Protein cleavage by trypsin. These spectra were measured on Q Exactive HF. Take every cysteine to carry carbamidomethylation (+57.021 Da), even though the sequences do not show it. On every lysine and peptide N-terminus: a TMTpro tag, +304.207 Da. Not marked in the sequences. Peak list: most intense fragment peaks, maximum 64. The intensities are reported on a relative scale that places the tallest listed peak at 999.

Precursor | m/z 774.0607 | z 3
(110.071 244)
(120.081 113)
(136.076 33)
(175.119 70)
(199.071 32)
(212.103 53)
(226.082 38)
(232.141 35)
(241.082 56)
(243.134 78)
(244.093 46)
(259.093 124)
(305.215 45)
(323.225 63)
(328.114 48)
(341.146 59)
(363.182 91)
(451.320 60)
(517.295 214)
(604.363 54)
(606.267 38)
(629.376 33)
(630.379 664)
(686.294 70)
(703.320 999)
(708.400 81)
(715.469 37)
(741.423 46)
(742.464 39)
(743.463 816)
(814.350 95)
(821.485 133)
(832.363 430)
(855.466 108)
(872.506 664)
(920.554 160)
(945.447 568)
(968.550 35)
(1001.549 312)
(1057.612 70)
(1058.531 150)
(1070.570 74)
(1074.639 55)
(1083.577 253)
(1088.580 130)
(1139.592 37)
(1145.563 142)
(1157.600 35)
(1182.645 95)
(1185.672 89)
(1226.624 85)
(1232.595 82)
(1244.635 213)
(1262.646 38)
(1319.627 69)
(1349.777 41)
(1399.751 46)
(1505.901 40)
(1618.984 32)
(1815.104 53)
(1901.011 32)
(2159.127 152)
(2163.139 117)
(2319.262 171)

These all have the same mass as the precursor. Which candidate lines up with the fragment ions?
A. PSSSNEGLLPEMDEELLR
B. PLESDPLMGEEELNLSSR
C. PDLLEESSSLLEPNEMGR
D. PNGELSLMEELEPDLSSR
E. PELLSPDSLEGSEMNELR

C. Compare the matched b and y ions: 2 for A, 2 for B, 18 for C, 1 for D and 1 for E.

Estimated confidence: 99%
Annotated peaks: 175.12: y1, 232.14: y2, 363.18: y3, 606.27: y5, 703.32: y6, 832.36: y7, 945.45: y8, 1058.53: y9, 1145.56: y10, 1232.60: y11, 1319.63: y12, 517.30: b2, 630.38: b3, 743.46: b4, 872.51: b5, 1001.55: b6, 1088.58: b7, 1262.65: b9, 686.29: y6-NH3, 814.35: y7-H2O, 1070.57: b7-H2O, 1157.60: b8-H2O, 1244.64: b9-H2O, 715.47: a4, 212.10: internal PN, 226.08: internal NE-H2O, 241.08: internal EE-H2O, 243.13: internal LE, 244.09: internal NE, 259.09: internal EE, 341.15: internal EPN, 305.22: whole tag